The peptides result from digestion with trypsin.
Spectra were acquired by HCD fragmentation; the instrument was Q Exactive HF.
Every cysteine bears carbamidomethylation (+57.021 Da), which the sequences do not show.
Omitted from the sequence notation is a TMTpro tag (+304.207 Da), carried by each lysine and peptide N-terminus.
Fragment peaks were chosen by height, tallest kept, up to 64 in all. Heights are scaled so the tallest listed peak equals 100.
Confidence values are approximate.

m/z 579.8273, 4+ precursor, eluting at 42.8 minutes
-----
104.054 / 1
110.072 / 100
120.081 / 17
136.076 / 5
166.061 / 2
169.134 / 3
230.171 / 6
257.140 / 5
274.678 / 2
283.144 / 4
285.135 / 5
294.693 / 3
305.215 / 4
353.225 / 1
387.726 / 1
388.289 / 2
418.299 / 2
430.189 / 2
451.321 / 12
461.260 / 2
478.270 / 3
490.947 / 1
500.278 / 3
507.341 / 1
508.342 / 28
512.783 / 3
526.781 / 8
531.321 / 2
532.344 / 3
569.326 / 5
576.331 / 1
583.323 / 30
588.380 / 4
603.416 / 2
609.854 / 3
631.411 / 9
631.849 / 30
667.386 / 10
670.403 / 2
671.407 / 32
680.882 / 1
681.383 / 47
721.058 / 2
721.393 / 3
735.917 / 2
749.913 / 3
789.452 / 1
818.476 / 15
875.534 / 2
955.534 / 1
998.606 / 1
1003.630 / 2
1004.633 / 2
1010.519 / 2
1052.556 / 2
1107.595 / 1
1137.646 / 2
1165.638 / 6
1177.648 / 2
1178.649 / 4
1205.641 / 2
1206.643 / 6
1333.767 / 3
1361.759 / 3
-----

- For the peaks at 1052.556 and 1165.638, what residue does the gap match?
  The difference is 113.082, which corresponds to leucine or isoleucine (L/I), residue mass 113.084.

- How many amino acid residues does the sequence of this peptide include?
  Residues: 14.

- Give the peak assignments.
  451.32 → y1 +K
508.34 → y2 +G
671.41 → y3 +Y
818.48 → y4 +F
955.53 → y5 +H
478.27 → y5++
576.33 → y7++ +PV
274.68 → b2++ +SR
387.73 → b4++ +PE
461.26 → b5++ +F
1052.56 → b6 +M
526.78 → b6++
1165.64 → b7 +L
583.32 → b7++
631.85 → b8++ +P
1361.76 → b9 +V
681.38 → b9++
749.91 → b10++ +H
500.28 → b10+++
531.32 → b2-NH3
1137.65 → a7
1333.77 → a9
257.14 → int. HF-CO
285.14 → int. HF
104.05 → immonium M
110.07 → immonium H
120.08 → immonium F
136.08 → immonium Y
305.22 → tag ion

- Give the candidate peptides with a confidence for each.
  {"SRPEFMLPVHFYGK": "99%"}

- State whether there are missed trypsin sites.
  None present.

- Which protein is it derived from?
  Glycogen phosphorylase, liver form (PYGL, P06737), residues 193 to 206.